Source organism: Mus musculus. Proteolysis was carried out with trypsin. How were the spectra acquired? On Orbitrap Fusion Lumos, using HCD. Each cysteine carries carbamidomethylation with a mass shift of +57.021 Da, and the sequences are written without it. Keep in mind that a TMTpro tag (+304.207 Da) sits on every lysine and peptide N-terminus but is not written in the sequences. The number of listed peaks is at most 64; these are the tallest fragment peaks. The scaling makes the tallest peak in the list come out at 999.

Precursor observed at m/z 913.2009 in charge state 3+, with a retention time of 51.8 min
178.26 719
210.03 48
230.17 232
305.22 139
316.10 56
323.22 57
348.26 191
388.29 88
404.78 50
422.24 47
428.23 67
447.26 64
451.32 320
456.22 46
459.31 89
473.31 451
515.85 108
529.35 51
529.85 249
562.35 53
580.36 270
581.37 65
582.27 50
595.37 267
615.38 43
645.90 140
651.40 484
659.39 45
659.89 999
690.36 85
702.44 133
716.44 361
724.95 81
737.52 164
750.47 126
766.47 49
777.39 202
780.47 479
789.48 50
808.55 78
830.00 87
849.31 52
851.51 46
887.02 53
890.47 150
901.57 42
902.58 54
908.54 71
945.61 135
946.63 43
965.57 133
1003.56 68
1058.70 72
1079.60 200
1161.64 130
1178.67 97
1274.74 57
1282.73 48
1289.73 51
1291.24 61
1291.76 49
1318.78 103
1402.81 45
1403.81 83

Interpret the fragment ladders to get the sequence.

The precursor has m/z 913.2009 and charge 3+, which gives a neutral mass of 2736.581 Da.

The y-ion series, read from the C-terminus, with a start of 19.018 (water plus a proton):
y1 451.32: +432.30 = K(+304.21)
y2 580.36: +129.04 = E
y3 651.40: +71.04 = A
y4 750.47: +99.07 = V
y5 851.51: +101.04 = T
y6 908.54: +57.03 = G
y7 965.57: +57.03 = G
y8 1079.60: +114.03 = N
y9 1178.67: +99.07 = V
End of the y ladder to MH+: 1558.92 = an unread stretch

From the N-terminus, the b series, with one proton (1.007) as its origin:
b1 737.52: +736.51 = K(+304.21) with the terminal +304.21
b2 808.55: +71.03 = A
b3 945.61: +137.06 = H
b4 1058.70: +113.09 = L/I
b6 1318.78: +260.08 = a gap that fits E + M (order open)

Between the cleavages of b 1318.78 and y 1178.67, by the precursor mass: 241.15 = a gap that fits L/I + Q (order open)

So far the sequence reads KAHL<260.08><241.15>VNGGTVAEK, with masses in place of the unread parts. I and L are not distinguished.

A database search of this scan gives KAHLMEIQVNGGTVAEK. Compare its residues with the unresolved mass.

260.08 Da is ME, whose residues add up to 260.083.
241.15 Da is IQ, whose residues add up to 241.143.
Whole peptide: calculated 2736.578 Da, measured 2736.581.

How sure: 99%
Peak assignments: y1 = 451.32, y2 = 580.36, y3 = 651.40, y4 = 750.47, y5 = 851.51, y6 = 908.54, y7 = 965.57, y8 = 1079.60, y9 = 1178.67, b1 = 737.52, b2 = 808.55, b2++ = 404.78, b3 = 945.61, b3++ = 473.31, b4 = 1058.70, b4++ = 529.85, b5++ = 595.37, b6 = 1318.78, b6++ = 659.89, b7++ = 716.44, b8++ = 780.47, b9++ = 830.00, b10++ = 887.02, y2-H2O = 562.35, y9-NH3 = 1161.64, intact tag = 305.22